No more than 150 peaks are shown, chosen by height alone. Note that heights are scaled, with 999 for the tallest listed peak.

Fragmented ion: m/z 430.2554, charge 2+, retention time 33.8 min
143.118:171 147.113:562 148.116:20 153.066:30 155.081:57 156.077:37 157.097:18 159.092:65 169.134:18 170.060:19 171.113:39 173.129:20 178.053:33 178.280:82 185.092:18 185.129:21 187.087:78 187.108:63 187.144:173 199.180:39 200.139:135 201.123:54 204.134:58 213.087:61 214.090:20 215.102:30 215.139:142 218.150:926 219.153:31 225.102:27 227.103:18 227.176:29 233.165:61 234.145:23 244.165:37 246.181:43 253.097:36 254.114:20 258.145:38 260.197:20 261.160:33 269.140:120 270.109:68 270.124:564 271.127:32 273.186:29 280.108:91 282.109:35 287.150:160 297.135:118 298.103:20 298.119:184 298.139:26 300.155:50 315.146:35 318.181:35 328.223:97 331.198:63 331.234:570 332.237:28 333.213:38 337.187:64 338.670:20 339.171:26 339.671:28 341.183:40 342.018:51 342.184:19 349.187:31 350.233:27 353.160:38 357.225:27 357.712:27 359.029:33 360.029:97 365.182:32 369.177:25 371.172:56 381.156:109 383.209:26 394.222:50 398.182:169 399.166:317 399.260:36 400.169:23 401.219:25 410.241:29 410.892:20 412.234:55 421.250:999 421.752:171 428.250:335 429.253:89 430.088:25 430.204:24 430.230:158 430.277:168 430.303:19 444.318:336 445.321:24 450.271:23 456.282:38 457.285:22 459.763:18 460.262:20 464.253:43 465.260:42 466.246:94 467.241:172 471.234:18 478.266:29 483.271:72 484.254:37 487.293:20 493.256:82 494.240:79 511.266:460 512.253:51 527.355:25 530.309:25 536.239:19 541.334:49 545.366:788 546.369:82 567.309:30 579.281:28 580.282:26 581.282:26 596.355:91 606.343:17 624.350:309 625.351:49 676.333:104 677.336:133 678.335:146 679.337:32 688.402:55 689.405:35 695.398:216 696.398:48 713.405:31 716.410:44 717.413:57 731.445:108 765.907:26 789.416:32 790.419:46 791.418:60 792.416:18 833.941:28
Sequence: QWTLIAK (near certain)
Elemental formula: C41H66N10O10; Calculated monoisotopic mass: 858.4963 Da; Explained intensity: 55%; Neutral mass: 858.496 Da; Order taken from the database: none
Labelled peaks:
- 421.250: p-H2O++
- 218.150: y2
- 545.366: y5
- 331.234: y3
- 147.113: y1
- 511.266: b4-H2O
- 444.318: y4
- 399.166: b3-NH3
- 624.350: b5-H2O
- 298.119: b2-NH3
- 187.144: internal TL-CO
- 421.752: p-H2O++ isotope
- 398.182: b3-H2O
- 287.150: a2
- 215.139: internal TL
- 200.139: y2-H2O
- 297.135: b2-H2O
- 731.445: y6
- 328.223: internal TLI
- 546.369: y5 isotope
- 159.092: immonium W
- 201.123: y2-NH3
- 512.253: b4-NH3
- 625.351: b5-H2O isotope
- 199.180: internal LI-CO
- 399.260: internal TLIA
- 315.146: b2
- 219.153: y2 isotope
- 713.405: b6
- 227.176: internal LI
- 273.186: y5++
- 332.237: y3 isotope
- 357.712: y6-NH3++
- 357.225: y6-H2O++
- 383.209: internal WTL-H2O
- 298.139: b2-H2O isotope
- 527.355: y5-H2O
- 401.219: internal WTL
- 445.321: y4 isotope
- 400.169: b3-NH3 isotope
- 185.129: internal IA
- 148.116: y1 isotope
Likely interfering peptide: GPDVKLPDMSVK (3+, m/z 429.23): b2 155.081, y2 246.181, b3 270.109, y3 333.213, b4 369.177, y4 464.253, y5 579.281, y6 676.333, y7 789.416

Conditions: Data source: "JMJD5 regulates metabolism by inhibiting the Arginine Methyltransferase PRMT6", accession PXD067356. Species listed for the study: Homo sapiens and Mus musculus. Recorded for this sample: genotype: JMJD5 catalytically dead mutant. The peptides come from proteins digested with trypsin. Mass spectrometer: Orbitrap Fusion Lumos. Fragmentation method: HCD.